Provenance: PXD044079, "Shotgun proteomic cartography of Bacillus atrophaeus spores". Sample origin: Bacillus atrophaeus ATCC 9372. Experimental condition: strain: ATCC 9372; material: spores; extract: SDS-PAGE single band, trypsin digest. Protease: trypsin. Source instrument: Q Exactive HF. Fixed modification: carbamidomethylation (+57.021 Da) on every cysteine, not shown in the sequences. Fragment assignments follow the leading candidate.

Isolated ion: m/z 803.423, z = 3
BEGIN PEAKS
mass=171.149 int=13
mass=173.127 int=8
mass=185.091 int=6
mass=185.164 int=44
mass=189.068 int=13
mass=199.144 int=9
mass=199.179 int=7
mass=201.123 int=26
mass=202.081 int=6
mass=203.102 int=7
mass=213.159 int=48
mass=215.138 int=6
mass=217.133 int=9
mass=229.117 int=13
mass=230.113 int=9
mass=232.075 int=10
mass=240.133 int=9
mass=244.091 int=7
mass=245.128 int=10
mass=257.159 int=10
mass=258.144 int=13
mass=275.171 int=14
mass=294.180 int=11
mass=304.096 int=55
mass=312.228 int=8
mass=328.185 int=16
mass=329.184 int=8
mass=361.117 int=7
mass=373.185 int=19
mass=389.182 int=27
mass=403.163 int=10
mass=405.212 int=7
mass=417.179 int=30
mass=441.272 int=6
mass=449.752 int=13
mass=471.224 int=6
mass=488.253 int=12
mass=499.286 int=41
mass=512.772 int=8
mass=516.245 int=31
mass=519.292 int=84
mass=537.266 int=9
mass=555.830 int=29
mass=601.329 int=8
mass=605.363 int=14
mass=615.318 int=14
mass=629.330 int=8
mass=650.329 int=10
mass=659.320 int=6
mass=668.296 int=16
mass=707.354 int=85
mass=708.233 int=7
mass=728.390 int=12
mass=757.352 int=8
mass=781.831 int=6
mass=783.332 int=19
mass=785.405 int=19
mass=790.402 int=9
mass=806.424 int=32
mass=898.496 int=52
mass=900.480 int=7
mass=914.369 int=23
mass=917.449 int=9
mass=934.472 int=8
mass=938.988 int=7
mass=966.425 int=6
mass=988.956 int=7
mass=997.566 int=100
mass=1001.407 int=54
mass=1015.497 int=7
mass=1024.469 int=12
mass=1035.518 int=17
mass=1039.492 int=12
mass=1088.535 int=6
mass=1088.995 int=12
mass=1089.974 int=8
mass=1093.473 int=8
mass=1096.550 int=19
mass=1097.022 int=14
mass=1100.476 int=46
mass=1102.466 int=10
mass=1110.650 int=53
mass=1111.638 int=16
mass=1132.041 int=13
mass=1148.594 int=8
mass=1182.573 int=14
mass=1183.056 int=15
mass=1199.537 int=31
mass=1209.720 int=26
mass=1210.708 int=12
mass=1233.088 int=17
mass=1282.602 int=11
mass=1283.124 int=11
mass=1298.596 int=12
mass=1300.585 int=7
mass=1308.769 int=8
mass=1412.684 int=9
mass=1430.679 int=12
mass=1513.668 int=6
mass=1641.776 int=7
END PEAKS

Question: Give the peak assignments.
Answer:
| m/z | ion |
|---|---|
| 294.180 | y2 +FK |
| 537.266 | y4 +NE |
| 668.296 | y5 +M |
| 783.332 | y6 +D |
| 914.369 | y7 +M |
| 1001.407 | y8 +S |
| 1100.476 | y9 +V |
| 1199.537 | y10 +V |
| 1298.596 | y11 +V |
| 728.390 | b6 |
| 785.405 | b7 +G |
| 898.496 | b8 +L |
| 449.752 | b8 2+ |
| 997.566 | b9 +V |
| 499.286 | b9 2+ |
| 1110.650 | b10 +I |
| 555.830 | b10 2+ |
| 1209.720 | b11 +V |
| 605.363 | b11 2+ |
| 1308.769 | b12 +V |
| 405.212 | y3-H2O |
| 312.228 | internal VIV |
| 361.117 | internal DMN |

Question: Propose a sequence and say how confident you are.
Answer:
- RILSEEGLVIVVVSMDMNEFK [0.99]

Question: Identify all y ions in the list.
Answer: y2, y4, y5, y6, y7, y8, y9, y10 and y11.

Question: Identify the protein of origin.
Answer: Ribonuclease J (rnj, A0ABM5LVU7), residues 459 to 479.

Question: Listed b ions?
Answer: b6, b7, b8, b9, b10, b11 and b12.

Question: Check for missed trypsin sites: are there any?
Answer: After R1; 1 in total.